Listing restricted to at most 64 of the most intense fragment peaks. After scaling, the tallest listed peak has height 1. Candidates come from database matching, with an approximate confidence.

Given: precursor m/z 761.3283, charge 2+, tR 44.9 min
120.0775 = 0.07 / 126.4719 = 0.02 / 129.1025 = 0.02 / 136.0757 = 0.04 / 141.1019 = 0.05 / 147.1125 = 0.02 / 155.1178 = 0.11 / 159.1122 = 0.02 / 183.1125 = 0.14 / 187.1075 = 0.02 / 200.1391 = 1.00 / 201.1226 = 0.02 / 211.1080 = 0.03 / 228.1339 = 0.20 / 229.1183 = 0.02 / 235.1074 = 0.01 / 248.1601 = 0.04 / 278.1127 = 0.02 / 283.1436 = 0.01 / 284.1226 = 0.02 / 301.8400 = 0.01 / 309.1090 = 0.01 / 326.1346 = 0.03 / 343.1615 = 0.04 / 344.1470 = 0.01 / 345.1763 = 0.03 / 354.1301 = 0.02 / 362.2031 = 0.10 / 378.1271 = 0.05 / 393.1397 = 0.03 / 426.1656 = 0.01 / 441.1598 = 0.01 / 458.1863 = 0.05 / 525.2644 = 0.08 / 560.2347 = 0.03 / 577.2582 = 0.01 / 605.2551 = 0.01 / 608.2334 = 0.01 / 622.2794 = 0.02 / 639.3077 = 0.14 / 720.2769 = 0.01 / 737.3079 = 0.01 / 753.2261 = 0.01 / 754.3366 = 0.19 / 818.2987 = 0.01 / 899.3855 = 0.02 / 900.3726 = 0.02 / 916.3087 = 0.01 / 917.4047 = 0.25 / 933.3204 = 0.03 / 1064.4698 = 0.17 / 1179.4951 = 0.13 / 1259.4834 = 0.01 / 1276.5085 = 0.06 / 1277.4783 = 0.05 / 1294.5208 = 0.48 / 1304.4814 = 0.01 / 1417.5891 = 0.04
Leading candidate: NIDDFYDNYNTK
Estimated probability: 0.99
Modified residues: none; Molecular formula: C67H92N16O25; Matched intensity: 82%; Bond coverage: 10 of 11; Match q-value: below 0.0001; From protein: Clathrin light chain (SMACR_04471, A0A8S8ZYA3); Protein positions: 159-170; Taxon: Sordaria macrospora
Ions assigned:
120.0775 = 0.07 (unknown) / 126.4719 = 0.02 (unknown) / 129.1025 = 0.02 (y1-H2O) / 136.0757 = 0.04 (imm(Y)) / 141.1019 = 0.05 (unknown) / 147.1125 = 0.02 (y1) / 155.1178 = 0.11 (unknown) / 159.1122 = 0.02 (unknown) / 183.1125 = 0.14 (unknown) / 187.1075 = 0.02 (unknown) / 200.1391 = 1.00 (a2) / 201.1226 = 0.02 (internal-ID-CO) / 211.1080 = 0.03 (b2-NH3) / 228.1339 = 0.20 (b2) / 229.1183 = 0.02 (internal-ID) / 235.1074 = 0.01 (unknown) / 248.1601 = 0.04 (y2) / 278.1127 = 0.02 (internal-NY) / 283.1436 = 0.01 (unknown) / 284.1226 = 0.02 (unknown) / 301.8400 = 0.01 (unknown) / 309.1090 = 0.01 (unknown) / 326.1346 = 0.03 (b3-NH3) / 343.1615 = 0.04 (b3) / 344.1470 = 0.01 (internal-IDD) / 345.1763 = 0.03 (y3-NH3) / 354.1301 = 0.02 (unknown) / 362.2031 = 0.10 (y3) / 378.1271 = 0.05 (internal-DDF) / 393.1397 = 0.03 (internal-YDN) / 426.1656 = 0.01 (internal-DFY) / 441.1598 = 0.01 (b4-NH3) / 458.1863 = 0.05 (b4) / 525.2644 = 0.08 (y4) / 560.2347 = 0.03 (unknown) / 577.2582 = 0.01 (a5) / 605.2551 = 0.01 (b5) / 608.2334 = 0.01 (unknown) / 622.2794 = 0.02 (y5-NH3) / 639.3077 = 0.14 (y5) / 720.2769 = 0.01 (unknown) / 737.3079 = 0.01 (y6-NH3) / 753.2261 = 0.01 (unknown) / 754.3366 = 0.19 (y6) / 818.2987 = 0.01 (unknown) / 899.3855 = 0.02 (y7-H2O) / 900.3726 = 0.02 (y7-NH3) / 916.3087 = 0.01 (unknown) / 917.4047 = 0.25 (y7) / 933.3204 = 0.03 (unknown) / 1064.4698 = 0.17 (y8) / 1179.4951 = 0.13 (y9) / 1259.4834 = 0.01 (unknown) / 1276.5085 = 0.06 (y10-H2O) / 1277.4783 = 0.05 (unknown) / 1294.5208 = 0.48 (y10) / 1304.4814 = 0.01 (unknown) / 1417.5891 = 0.04 (unknown)

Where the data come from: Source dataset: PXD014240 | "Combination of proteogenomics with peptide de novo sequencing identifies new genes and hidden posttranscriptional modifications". The specimen is from Sordaria macrospora. Recorded for this sample: strain: R19027 (wild type); genotype: wild type; genome: PRJNA391581; material: mycelium; time: 7 days; medium: BMM liquid medium; method: trypsin digestion, pH 8. The peptides result from digestion with trypsin.